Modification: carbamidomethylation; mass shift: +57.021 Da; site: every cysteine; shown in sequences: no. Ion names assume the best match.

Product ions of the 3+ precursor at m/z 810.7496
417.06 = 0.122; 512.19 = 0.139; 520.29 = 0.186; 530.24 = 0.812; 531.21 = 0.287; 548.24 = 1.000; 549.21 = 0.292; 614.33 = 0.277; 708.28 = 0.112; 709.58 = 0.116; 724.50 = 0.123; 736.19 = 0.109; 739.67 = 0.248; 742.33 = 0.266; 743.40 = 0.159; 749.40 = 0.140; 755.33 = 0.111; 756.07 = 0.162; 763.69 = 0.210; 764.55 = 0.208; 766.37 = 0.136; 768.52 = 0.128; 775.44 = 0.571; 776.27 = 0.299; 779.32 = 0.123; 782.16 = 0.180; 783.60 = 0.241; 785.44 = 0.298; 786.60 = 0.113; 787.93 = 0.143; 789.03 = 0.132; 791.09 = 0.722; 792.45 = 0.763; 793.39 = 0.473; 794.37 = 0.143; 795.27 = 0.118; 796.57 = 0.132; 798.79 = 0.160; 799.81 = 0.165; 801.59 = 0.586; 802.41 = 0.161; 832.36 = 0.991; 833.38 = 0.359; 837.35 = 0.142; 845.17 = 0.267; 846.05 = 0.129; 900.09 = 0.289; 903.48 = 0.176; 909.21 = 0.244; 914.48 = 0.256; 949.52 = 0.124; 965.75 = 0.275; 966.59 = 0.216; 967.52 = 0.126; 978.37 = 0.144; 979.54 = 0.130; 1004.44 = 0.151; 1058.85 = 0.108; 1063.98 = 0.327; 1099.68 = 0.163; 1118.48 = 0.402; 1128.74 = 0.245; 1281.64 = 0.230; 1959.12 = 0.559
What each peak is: y4 549.21; y6 775.44; y7 832.36; y8 903.48; y9 1004.44; y15²⁺ 801.59; y16²⁺ 845.17; y18²⁺ 909.21; y19²⁺ 965.75; y21²⁺ 1058.85; b6 614.33; b8 742.33; b17²⁺ 799.81; b23²⁺ 1128.74; y15-H2O²⁺ 792.45; y18-H2O²⁺ 900.09; b16-H2O²⁺ 755.33; b17-H2O²⁺ 791.09; b8 M+1 743.40; y6 M+1 776.27; y7 M+1 833.38
Putative peptide: SQVDAIGASTLQAIATAGPEM[Oxidation]QVR (probable)
Mods: oxidation on M21
Elemental formula: C101H172N30O37S
Error: +2.0 ppm
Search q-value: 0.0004
Observed mass: 2429.227 Da
Stretches of unproven order: S1-V3, D4-A5, G7-A8, T10-A15, P19-E20, M21-V23

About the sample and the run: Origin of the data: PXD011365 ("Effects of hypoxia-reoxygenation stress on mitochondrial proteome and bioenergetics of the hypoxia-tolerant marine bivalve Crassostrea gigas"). The material is from Magallana gigas. Sample details: material: gill mitochondria; extract: phosphoprotein-enriched mitochondrial proteins. Protein digestion was performed with trypsin. MS2 resolution: low (0.5 m/z tolerance).